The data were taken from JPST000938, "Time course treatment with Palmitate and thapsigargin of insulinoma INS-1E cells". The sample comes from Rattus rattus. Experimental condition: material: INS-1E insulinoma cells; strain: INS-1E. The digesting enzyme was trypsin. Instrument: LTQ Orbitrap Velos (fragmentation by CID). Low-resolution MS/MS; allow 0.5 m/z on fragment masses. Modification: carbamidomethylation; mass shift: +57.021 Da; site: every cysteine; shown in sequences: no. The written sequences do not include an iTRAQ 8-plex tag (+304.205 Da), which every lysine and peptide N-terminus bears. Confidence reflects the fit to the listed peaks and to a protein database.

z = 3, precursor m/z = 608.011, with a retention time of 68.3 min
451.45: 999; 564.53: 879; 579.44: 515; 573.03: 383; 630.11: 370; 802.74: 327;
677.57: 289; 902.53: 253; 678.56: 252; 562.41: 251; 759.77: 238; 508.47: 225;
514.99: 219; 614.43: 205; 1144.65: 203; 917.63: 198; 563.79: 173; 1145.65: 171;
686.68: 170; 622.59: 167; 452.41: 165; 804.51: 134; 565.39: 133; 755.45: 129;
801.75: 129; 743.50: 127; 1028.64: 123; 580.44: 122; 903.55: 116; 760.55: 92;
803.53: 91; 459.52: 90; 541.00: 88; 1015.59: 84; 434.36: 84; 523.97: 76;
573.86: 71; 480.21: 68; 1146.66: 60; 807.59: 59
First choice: TDSFFLEVQK 0.99
Mods: only the fixed ones | Formula: C70[13C]14H132N18[15N]2O24 | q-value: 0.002 | Source protein: Zinc finger ZZ-type and EF-hand domain containing 1 (Zzef1, D3ZG78) | Protein positions: 2496-2505 | Neutral mass: 1821.011 Da
Ion assignments: 451.45: y1 | 579.44: y2 | 807.59: y4 | 755.45: b4 | 902.53: b5 | 1015.59: b6 | 508.47: b6^2 | 1144.65: b7 | 573.03: b7^2 | 622.59: b8^2 | 686.68: b9^2 | 434.36: y1-NH3 | 562.41: y2-NH3 | 677.57: b9-H2O^2 | 452.41: y1 iso1 | 580.44: y2 iso1 | 903.55: b5 iso1 | 1145.65: b7 iso1